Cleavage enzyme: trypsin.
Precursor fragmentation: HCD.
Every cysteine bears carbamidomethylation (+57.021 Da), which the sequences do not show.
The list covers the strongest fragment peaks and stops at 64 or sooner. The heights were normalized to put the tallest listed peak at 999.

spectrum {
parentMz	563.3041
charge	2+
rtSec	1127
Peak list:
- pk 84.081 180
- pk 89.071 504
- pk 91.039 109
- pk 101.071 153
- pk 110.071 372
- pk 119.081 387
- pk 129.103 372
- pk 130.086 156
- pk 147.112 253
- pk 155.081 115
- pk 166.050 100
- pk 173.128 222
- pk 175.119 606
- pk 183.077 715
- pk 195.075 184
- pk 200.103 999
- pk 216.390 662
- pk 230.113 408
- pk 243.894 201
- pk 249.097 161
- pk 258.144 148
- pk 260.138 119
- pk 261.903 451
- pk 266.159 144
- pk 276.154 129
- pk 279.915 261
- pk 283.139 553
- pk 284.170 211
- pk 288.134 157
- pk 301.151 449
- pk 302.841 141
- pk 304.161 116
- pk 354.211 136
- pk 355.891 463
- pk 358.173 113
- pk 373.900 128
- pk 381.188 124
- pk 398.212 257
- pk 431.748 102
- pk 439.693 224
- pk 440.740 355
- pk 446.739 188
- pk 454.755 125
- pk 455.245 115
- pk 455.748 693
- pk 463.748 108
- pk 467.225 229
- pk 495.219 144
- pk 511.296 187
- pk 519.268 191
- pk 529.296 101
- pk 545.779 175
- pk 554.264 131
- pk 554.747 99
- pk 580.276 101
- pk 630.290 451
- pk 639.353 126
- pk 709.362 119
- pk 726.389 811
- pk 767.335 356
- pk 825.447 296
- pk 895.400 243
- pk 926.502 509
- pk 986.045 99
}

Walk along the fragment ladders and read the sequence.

With a charge of 2+, the precursor at m/z 563.3041 amounts to 1124.594 Da as a neutral molecule.

We read the y series from the C-terminus, starting from water plus a proton (19.018):
y1 147.112: +128.094 = K
y2 284.170: +137.058 = H
y3 398.212: +114.042 = N
y4 511.296: +113.084 = L/I
y5 639.353: +128.057 = Q
y6 726.389: +87.036 = S
y7 825.447: +99.058 = V
y8 926.502: +101.055 = T
What is left from the last y ion to MH+: 199.10 = a gap (could be A + Q, in either order)

Here is the b series, read from the N-terminus and starting from a proton (1.007):
b2 200.103: +199.096 = a gap (could be A + Q, in either order)
b3 301.151: +101.048 = T

So far the sequence reads [199.096]TVSQLNHK, with masses in place of the unread parts. Any L could be I.

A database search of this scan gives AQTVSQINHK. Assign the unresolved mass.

AQ weighs 199.096, for the gap of 199.096.
The whole peptide comes to 1124.594 Da, against 1124.594 measured.

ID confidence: 0.99
Ions assigned:
* 147.112 = y1
* 284.170 = y2
* 398.212 = y3
* 511.296 = y4
* 639.353 = y5
* 726.389 = y6
* 825.447 = y7
* 926.502 = y8
* 463.748 = y8²⁺
* 200.103 = b2
* 301.151 = b3
* 129.103 = y1-H2O
* 130.086 = y1-NH3
* 266.159 = y2-H2O
* 381.188 = y3-NH3
* 709.362 = y6-NH3
* 454.755 = y8-H2O²⁺
* 455.245 = y8-NH3²⁺
* 519.268 = y9-NH3²⁺
* 183.077 = b2-NH3
* 283.139 = b3-H2O
* 84.081 = K-NH3 immonium
* 101.071 = Q immonium
* 110.071 = H immonium